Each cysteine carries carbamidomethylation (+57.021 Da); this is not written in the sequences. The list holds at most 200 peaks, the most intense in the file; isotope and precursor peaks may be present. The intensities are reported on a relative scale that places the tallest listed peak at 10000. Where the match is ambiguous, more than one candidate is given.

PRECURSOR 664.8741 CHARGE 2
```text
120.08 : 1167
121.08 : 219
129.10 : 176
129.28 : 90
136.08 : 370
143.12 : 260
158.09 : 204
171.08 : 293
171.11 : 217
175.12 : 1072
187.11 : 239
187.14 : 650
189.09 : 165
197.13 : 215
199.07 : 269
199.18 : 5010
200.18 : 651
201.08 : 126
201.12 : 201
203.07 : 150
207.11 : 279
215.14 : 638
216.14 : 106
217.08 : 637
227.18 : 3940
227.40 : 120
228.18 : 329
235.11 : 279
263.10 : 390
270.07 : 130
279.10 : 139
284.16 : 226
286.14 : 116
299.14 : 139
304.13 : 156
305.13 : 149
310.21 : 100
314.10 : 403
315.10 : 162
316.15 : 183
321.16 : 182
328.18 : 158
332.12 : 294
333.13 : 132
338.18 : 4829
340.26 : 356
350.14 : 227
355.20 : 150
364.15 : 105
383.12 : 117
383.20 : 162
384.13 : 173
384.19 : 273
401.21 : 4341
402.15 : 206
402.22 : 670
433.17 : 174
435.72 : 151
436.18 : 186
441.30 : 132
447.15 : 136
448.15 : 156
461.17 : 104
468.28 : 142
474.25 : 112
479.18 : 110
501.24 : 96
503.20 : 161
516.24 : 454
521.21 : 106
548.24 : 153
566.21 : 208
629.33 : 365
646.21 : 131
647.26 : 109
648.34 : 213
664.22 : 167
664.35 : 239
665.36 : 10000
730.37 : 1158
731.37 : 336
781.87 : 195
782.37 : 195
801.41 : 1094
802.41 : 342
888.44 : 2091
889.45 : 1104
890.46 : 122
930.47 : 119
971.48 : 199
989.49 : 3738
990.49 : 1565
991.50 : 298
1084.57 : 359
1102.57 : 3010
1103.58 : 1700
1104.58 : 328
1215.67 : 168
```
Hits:
1. IIITSATIDPER | 99%
Formula: C58H101N15O20
Calculated monoisotopic mass: 1327.7347 Da
Mass error: -0.8 ppm
Explained intensity: 58%
Protein match: ATP-dependent RNA helicase HrpA (hrpA, P43329)
Protein positions: 225-236
Organism: Escherichia coli
Neutral mass: 1327.734 Da
Fragment annotation: 175.12 [y1], 401.21 [y3], 516.24 [y4], 629.33 [y5], 730.37 [y6], 801.41 [y7], 888.44 [y8], 989.49 [y9], 1102.57 [y10], 1215.67 [y11], 227.18 [b2], 340.26 [b3], 441.30 [b4], 158.09 [y1-17], 383.20 [y3-18], 384.19 [y3-17], 435.72 [y8-18^2], 971.48 [y9-18], 1084.57 [y10-18], 199.18 [a2], 171.08 [internal TS-18], 187.14 [internal IT-28], 189.09 [internal TS], 197.13 [internal IT-18], 215.14 [internal IT], 200.18 [a2 M+1], 216.14 [internal IT M+1], 228.18 [b2 M+1], 402.22 [y3 M+1], 731.37 [y6 M+1], 802.41 [y7 M+1], 889.45 [y8 M+1], 890.46 [y8 M+2], 990.49 [y9 M+1], 991.50 [y9 M+2], 1103.58 [y10 M+1], 1104.58 [y10 M+2]

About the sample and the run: Species in the dataset: Escherichia coli and Saccharomyces cerevisiae. Trx-Pol32 RBM kinase reactions were reduced with TCEP, alkylated with iodoacetamide, desalted, digested with trypsin, cleaned up on C18, with optional TiO2 phosphopeptide enrichment. nanoLC on PepMap Neo C18, Orbitrap Exploris 480 with FAIMS, DDA HCD. Conditions of this sample: material: recombinant Trx-Pol32 RBM (aa 248-264) fusion protein expressed in E. coli; treatment: in vitro kinase reaction with TAP-tagged Cka2. enzyme=trypsin. Spectra were recorded on Orbitrap Exploris 480 using HCD fragmentation.